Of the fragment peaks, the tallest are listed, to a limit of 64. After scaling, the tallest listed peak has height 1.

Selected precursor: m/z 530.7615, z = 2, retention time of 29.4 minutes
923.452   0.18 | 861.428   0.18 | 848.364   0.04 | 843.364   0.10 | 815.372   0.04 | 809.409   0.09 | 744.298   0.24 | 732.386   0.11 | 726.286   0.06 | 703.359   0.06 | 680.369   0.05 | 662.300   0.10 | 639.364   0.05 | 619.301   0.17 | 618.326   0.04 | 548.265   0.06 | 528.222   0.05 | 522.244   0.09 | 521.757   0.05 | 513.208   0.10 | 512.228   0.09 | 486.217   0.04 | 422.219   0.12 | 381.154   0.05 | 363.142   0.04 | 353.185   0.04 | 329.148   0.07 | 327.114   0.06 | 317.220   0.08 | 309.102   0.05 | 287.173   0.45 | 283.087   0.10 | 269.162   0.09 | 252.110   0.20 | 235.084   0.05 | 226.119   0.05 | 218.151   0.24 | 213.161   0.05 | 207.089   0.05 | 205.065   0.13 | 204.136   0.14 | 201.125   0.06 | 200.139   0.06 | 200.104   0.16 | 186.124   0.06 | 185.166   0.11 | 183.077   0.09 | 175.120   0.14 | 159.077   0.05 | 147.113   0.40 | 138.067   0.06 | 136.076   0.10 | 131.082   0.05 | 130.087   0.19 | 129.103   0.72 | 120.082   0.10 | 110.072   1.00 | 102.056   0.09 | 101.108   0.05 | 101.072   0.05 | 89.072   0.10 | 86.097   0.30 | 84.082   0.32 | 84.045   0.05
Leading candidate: HNEFSEVAK (prob. 0.99)
Calculated mass: 1059.4985 Da
Precursor error: +9.3 ppm
Share of listed intensity explained: 56%
Cleavages seen: 7 of 8
Organism: Homo sapiens
Neutral mass: 1059.508 Da
Annotation:
84.045 imm. E-H2O
84.082 imm. K-NH3
101.108 imm. K
102.056 imm. E
110.072 imm. H
120.082 imm. F
129.103 y1-H2O
130.087 y1-NH3
147.113 y1
200.139 y2-H2O
201.125 y2-NH3
218.151 y2
235.084 b2-NH3
252.110 b2
317.220 y3
363.142 b3-H2O
381.154 b3
521.757 p-H2O(2+)
522.244 p-NH3(2+)
528.222 b4
680.369 y6
726.286 b6-H2O
744.298 b6
809.409 y7
815.372 a7
843.364 b7
923.452 y8

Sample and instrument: The biological material was derived from Homo sapiens. Sample conditions: strain: HEK293T; material: cells; genotype: overexpression of Flag-tagged human RIPK1; treatment: anti-Flag pull-down of Flag-RIPK1; extract: anti-Flag immunoprecipitate, in-gel tryptic digest. Enzyme used for proteolysis: trypsin. MS/MS on Orbitrap Fusion, fragmentation by HCD.